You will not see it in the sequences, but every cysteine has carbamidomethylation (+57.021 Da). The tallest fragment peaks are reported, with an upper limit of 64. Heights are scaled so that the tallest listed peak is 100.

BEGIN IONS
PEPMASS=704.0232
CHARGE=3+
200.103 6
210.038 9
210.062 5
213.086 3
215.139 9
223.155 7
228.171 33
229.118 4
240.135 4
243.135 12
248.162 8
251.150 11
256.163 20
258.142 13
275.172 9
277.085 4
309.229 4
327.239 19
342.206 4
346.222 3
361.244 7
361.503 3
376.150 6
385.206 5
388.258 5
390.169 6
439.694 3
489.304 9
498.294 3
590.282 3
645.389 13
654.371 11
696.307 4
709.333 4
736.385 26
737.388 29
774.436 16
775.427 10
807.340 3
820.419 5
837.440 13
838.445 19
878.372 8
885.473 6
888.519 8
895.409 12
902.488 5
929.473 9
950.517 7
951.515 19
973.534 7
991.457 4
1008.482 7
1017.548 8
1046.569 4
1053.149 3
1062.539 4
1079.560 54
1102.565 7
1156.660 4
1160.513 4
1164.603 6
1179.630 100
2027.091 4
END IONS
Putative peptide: WSDGLHQAIEAQEGVTIQK - 0.99
Precursor error: -0.6 ppm | Share of listed intensity explained: 19% | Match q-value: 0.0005 | Measured neutral mass: 2109.048 Da | Residues the ladder does not order: W1-H6, Q7-A8, G14-V15, Q18-K19
Fragment matches: 258.142 -> y_2-NH3, 275.172 -> y_2, 388.258 -> y_3, 439.694 -> b_8-NH3 2+, 489.304 -> y_4, 645.389 -> y_6, 696.307 -> b_6, 774.436 -> y_7, 807.340 -> b_7-NH3, 878.372 -> b_8-NH3, 885.473 -> y_8-NH3, 895.409 -> b_8, 902.488 -> y_8, 973.534 -> y_9, 991.457 -> b_9-NH3, 1008.482 -> b_9, 1102.565 -> y_10

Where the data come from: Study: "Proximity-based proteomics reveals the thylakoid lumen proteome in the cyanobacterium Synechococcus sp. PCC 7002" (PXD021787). Organisms in this study: Synechococcus sp. and Picosynechococcus sp. PCC 7002. The sample: strain: PCC 7002; material: cells; medium: A+ medium, 37 °C, continuous light; treatment: biotin-phenol 2.5 mM 30 min then H2O2 10 mM 1 min (APEX2 labelling); extract: streptavidin enrichment of biotinylated proteins, on-bead trypsin digest. The protease here was trypsin. Mass spectrometer used: Q Exactive HF-X. Peaks come from MaxQuant's processed lists, in which most multiply charged fragments are given as 1+.